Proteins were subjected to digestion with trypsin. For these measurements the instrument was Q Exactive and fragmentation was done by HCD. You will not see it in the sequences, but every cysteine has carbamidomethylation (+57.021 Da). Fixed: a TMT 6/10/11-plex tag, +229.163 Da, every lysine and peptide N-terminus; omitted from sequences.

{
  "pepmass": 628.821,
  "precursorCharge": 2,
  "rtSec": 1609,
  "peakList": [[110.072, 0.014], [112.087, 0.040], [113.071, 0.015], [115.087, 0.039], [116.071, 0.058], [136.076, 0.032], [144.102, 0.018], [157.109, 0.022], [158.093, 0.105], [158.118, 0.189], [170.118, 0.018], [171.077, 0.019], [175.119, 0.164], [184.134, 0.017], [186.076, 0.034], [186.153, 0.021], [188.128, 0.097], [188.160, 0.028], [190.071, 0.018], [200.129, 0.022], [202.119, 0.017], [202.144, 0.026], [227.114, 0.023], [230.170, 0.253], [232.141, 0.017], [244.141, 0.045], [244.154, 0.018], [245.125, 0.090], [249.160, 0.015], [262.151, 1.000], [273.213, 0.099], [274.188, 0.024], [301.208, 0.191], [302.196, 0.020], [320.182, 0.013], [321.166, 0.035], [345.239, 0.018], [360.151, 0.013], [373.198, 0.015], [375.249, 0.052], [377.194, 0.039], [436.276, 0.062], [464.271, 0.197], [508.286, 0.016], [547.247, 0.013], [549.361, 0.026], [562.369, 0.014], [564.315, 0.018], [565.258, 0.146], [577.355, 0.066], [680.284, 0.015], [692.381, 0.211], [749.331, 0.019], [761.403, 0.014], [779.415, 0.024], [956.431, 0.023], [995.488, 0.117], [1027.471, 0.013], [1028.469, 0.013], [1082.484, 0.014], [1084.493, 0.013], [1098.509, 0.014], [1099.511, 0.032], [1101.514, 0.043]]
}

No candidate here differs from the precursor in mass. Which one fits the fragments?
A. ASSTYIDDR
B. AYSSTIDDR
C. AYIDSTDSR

Final answer: C, AYIDSTDSR.

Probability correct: 99%
Matched peaks: R-NH3 immonium 112.087 | Y immonium 136.076 | y(1)-H2O 157.109 | y(1)-NH3 158.093 | y(1) 175.119 | tag ion 230.170 | y(2)-H2O 244.141 | y(2)-NH3 245.125 | y(2) 262.151 | a(1) 273.213 | b(1) 301.208 | y(3)-NH3 360.151 | a(2) 436.276 | b(2) 464.271 | y(5)-H2O 547.247 | a(3) 549.361 | y(5) 565.258 | b(3) 577.355 | y(6) 680.284 | b(4) 692.381 | b(5)-H2O 761.403 | b(5) 779.415 | y(8) 956.431 | b(7) 995.488